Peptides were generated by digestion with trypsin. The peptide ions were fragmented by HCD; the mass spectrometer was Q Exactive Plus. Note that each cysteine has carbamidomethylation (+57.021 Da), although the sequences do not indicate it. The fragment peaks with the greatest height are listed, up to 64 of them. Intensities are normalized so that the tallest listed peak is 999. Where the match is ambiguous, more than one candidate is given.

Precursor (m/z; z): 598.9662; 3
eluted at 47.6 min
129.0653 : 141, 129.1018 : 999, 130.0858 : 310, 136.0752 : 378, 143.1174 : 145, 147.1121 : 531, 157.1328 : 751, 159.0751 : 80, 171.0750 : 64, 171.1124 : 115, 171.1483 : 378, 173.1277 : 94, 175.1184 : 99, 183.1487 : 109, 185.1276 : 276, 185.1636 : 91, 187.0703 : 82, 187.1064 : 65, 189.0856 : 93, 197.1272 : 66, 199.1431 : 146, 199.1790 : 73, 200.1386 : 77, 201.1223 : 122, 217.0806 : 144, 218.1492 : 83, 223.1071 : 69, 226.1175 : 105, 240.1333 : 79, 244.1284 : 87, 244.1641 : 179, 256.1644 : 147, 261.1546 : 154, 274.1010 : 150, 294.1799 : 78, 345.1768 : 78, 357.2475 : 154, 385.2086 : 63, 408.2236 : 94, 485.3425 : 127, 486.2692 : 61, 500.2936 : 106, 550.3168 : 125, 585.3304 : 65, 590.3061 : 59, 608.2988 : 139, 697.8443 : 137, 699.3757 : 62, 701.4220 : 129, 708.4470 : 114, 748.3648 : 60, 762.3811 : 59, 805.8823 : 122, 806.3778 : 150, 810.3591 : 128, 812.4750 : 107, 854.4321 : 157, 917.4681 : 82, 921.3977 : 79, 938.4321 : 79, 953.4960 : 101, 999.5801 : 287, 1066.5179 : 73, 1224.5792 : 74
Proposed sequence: ALSEGLSAKQSDAEFNK
Certainty: firm, 99%
Molecular formula: C76H123N21O29 | Explained intensity: 46% | Neutral mass: 1793.877 Da | Order taken from the database: A1-L2, S3-E4, G5-L6, S7-A8, K9-Q10, S11-D12, A13-E14
Ion assignments: {"y1-H2O": 129.1018, "a2": 157.1328, "y1": 147.1121, "y1-NH3": 130.0858, "b2": 185.1276, "a3": 244.1641, "y2": 261.1546, "y15^2 M+1": 806.3778, "SEG internal": 274.1010, "y5": 608.2988, "y13^2": 697.8443, "y7": 810.3591, "y15^2": 805.8823, "y3": 408.2236, "y2-NH3": 244.1284, "y8-NH3": 921.3977, "y11": 1224.5792, "y9": 1066.5179}